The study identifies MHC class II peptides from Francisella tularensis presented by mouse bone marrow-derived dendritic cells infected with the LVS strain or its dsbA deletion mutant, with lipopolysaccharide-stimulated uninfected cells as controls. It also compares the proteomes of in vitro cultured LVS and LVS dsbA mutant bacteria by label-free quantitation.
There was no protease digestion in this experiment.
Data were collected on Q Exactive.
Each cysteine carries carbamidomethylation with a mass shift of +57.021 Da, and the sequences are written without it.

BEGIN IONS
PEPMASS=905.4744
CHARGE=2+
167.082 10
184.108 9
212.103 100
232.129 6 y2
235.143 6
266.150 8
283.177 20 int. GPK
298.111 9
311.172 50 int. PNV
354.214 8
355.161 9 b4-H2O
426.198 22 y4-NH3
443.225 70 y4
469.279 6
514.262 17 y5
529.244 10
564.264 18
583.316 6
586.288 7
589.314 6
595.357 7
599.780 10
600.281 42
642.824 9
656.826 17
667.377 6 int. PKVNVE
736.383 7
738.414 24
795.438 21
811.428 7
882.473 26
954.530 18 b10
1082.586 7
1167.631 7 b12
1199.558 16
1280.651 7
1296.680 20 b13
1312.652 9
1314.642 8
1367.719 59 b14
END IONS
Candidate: GDISISGPKVNVEAPNVN (prob. 0.90)
Calculated mass: 1808.9268 Da; Precursor error: +4.1 ppm; Bonds covered: 5 of 17; Protein's organism: Mus musculus; Order not fixed by the main ion series: G1-V10, N11-V12, P15-N16, V17-N18